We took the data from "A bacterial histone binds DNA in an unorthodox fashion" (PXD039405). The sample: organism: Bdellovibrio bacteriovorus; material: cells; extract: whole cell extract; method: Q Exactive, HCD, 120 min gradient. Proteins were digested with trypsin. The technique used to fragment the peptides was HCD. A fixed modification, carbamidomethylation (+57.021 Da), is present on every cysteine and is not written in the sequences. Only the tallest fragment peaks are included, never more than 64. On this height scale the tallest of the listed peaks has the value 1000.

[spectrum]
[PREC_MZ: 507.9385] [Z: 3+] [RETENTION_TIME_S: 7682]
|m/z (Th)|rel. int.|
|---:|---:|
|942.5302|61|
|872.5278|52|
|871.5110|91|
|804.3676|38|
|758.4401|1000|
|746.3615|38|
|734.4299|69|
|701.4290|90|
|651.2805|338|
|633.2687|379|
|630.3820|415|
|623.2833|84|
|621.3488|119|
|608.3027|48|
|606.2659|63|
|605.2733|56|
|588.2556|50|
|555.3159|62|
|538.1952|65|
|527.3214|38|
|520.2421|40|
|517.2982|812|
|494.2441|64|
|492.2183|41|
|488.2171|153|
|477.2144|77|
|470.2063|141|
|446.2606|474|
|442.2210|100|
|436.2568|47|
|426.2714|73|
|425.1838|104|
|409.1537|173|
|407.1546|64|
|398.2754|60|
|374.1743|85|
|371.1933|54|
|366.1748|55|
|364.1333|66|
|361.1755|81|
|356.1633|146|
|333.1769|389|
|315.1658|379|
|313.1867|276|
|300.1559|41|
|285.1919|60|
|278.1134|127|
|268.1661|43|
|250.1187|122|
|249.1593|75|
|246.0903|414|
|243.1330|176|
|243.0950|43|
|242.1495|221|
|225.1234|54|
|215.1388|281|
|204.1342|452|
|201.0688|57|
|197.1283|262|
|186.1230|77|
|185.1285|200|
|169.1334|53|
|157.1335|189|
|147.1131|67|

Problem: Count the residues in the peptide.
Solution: Length: 14 residues.

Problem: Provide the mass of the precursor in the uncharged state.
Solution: Mass (neutral) 1520.794 Da, computed as (m/z − 1.00728) × 3.

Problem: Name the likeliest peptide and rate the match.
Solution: EIMNYIGALALEGK (secure)

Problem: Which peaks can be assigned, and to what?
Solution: {"y1": 147.1131, "internal-AL-CO": 157.1335, "internal-AL": 185.1285, "y2-H2O": 186.1230, "y2": 204.1342, "a2": 215.1388, "b2-H2O": 225.1234, "internal-IGA": 242.1495, "b2": 243.1330, "internal-MN": 246.0903, "internal-NY-CO": 250.1187, "internal-NY": 278.1134, "internal-LEG": 300.1559, "internal-GALA": 313.1867, "y3-H2O": 315.1658, "y3": 333.1769, "b3-H2O": 356.1633, "internal-ALEG": 371.1933, "b3": 374.1743, "internal-MNY": 409.1537, "y4": 446.2606, "b4-H2O": 470.2063, "b4": 488.2171, "y5": 517.2982, "a5": 623.2833, "y6": 630.3820, "b5-H2O": 633.2687, "b5": 651.2805, "y8": 758.4401}

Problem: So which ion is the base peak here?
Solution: Peak m/z 758.4401 -> y8: the last 8 residues (GALALEGK), charge 1+.

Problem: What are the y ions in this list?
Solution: y1, y2, y3, y4, y5, y6 and y8.

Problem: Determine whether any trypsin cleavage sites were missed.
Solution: Missed cleavages: none.